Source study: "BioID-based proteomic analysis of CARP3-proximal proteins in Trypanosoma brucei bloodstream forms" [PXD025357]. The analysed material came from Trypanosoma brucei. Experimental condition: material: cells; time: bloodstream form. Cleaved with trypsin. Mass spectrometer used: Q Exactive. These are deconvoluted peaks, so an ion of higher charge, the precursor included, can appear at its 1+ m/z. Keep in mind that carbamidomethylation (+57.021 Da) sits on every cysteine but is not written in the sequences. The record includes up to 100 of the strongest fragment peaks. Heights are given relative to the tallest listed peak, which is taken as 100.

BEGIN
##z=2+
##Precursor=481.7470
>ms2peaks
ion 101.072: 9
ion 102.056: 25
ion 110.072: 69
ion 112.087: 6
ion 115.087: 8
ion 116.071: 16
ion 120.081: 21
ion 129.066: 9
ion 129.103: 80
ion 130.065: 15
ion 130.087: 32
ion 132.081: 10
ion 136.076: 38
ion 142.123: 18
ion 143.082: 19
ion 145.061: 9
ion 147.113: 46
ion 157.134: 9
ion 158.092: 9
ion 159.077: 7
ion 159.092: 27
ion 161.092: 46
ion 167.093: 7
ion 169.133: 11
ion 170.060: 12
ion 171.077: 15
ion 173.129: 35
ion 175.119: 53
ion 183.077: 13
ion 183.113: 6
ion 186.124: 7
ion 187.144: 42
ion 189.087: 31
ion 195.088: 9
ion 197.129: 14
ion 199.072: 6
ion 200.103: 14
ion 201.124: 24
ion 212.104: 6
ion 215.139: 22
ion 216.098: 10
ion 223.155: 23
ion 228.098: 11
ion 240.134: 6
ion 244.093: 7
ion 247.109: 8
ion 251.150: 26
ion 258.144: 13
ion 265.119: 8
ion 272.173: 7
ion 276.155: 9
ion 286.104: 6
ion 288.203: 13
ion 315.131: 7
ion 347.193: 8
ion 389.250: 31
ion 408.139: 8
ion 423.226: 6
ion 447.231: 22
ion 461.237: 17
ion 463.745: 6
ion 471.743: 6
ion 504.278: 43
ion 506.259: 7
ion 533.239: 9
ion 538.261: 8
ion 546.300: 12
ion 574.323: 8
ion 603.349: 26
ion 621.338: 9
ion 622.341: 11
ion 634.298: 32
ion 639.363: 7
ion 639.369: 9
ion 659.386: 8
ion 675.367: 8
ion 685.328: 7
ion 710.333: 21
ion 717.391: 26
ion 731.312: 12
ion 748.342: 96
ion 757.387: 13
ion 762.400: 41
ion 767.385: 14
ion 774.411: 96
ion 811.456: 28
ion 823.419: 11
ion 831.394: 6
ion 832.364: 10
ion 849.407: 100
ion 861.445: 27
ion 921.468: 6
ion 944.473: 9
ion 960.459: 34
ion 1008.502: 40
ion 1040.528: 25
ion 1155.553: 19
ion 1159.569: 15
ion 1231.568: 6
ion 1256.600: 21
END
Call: TSGNVDTLR
Confidence: 0.99
Modified residues: none
Precursor mass error: -3.6 ppm
Explained intensity: 22%
Bond coverage: 8 of 8
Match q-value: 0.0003
Protein: Mak10 subunit, NatC N(Alpha)-terminal acetyltransferase (Tb05.3C6.330, Q582D3)
Order not shown by the fragments: none
Identified fragments: 175.119 [y1], 288.203 [y2], 389.250 [y3], 504.278 [y4], 603.349 [y5], 717.391 [y6], 774.411 [y7], 861.445 [y8], 189.087 [b2], 158.092 [y1-NH3], 757.387 [y7-NH3], 171.077 [b2-H2O], 228.098 [b3-H2O], 161.092 [a2], 112.087 [Imm-R-NH3]